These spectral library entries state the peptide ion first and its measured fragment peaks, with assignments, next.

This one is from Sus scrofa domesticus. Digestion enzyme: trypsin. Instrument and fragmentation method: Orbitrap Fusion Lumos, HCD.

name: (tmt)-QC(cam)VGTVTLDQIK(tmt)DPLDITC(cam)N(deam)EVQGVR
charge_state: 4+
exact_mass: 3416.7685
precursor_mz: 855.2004
peakList:
  - [158.045, 4]
  - [175.119, 6, "y1"]
  - [187.144, 3]
  - [201.123, 5]
  - [203.066, 3]
  - [230.170, 18, "whole tag"]
  - [231.061, 13]
  - [256.165, 4]
  - [273.071, 7]
  - [358.228, 4, "b1"]
  - [370.088, 7]
  - [376.276, 5]
  - [388.098, 52]
  - [455.177, 9]
  - [473.187, 38]
  - [473.292, 6]
  - [483.172, 6]
  - [501.182, 100]
  - [518.259, 8, "b2"]
  - [554.209, 5]
  - [558.335, 6, "y5"]
  - [572.219, 89]
  - [617.327, 6, "b3"]
  - [643.256, 9]
  - [674.349, 6, "b4"]
  - [687.377, 14, "y6"]
  - [714.434, 3, "int. DQIK(tmt)"]
  - [747.401, 3, "a5"]
  - [757.386, 6, "b5-H2O"]
  - [775.396, 14, "b5"]
  - [798.454, 5]
  - [802.403, 7, "y7"]
  - [829.460, 4]
  - [874.465, 5, "b6"]
  - [957.500, 4, "b7-H2O"]
  - [959.027, 4, "b13²⁺"]
  - [959.528, 5, "b13²⁺ 13C"]
  - [962.434, 7, "y8"]
  - [975.511, 4, "b7"]
  - [1063.481, 5, "y9"]
How sure: secure, 99%

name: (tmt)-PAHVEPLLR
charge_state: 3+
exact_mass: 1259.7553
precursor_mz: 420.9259
peakList:
  - [110.071, 95, "immonium H"]
  - [120.081, 8]
  - [136.076, 9]
  - [158.092, 9, "y1-NH3"]
  - [173.128, 8]
  - [175.119, 35, "y1"]
  - [176.159, 10]
  - [181.593, 7]
  - [183.149, 14, "int. PL-CO"]
  - [188.159, 8]
  - [199.180, 6]
  - [211.144, 13, "int. PL"]
  - [230.170, 100, "whole tag"]
  - [247.107, 6]
  - [248.180, 7]
  - [254.166, 13]
  - [256.163, 14]
  - [268.163, 11, "b3²⁺"]
  - [270.160, 15]
  - [271.176, 11, "y2-NH3"]
  - [280.092, 6]
  - [287.191, 7]
  - [288.203, 8, "y2"]
  - [290.674, 6]
  - [304.671, 6]
  - [317.202, 11]
  - [331.218, 25]
  - [347.216, 9]
  - [370.265, 34, "a2"]
  - [374.260, 13]
  - [376.276, 36]
  - [386.260, 7]
  - [398.260, 91, "b2"]
  - [402.255, 56]
  - [481.312, 6, "y4-NH3"]
  - [498.339, 36, "y4"]
  - [507.323, 22, "a3"]
  - [523.344, 24]
  - [535.318, 30, "b3"]
  - [539.313, 7]
How sure: secure, 98%

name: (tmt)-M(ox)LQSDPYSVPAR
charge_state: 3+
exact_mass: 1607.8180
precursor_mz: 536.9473
peakList:
  - [110.071, 15]
  - [136.076, 15, "immonium Y"]
  - [169.097, 8, "int. PA"]
  - [175.119, 42, "y1"]
  - [213.087, 12, "int. DP"]
  - [230.170, 100, "whole tag"]
  - [233.128, 27, "int. PY-CO"]
  - [261.123, 9, "int. PY"]
  - [313.207, 11]
  - [326.182, 46, "y3-NH3"]
  - [330.145, 11, "int. PYS-H2O"]
  - [343.208, 36, "y3"]
  - [348.155, 11, "int. PYS"]
  - [358.229, 11]
  - [376.276, 46]
  - [377.206, 51, "b1"]
  - [426.292, 16, "b2-CH4SO"]
  - [433.297, 24]
  - [442.277, 13, "y4"]
  - [457.297, 16]
  - [459.240, 9]
  - [462.295, 9, "a2"]
  - [473.329, 29]
  - [489.359, 12]
  - [490.290, 29, "b2"]
  - [507.316, 12]
  - [529.309, 74, "y5"]
  - [532.330, 10]
  - [554.350, 16, "b3-CH4SO"]
  - [586.412, 16]
  - [618.348, 10, "b3"]
  - [633.413, 10]
  - [634.416, 11]
  - [659.356, 34]
  - [692.371, 47, "y6"]
  - [749.443, 9]
  - [756.408, 54, "b5-CH4SO"]
  - [789.424, 50, "y7"]
  - [820.406, 19, "b5"]
  - [917.594, 9]
How sure: secure, 99%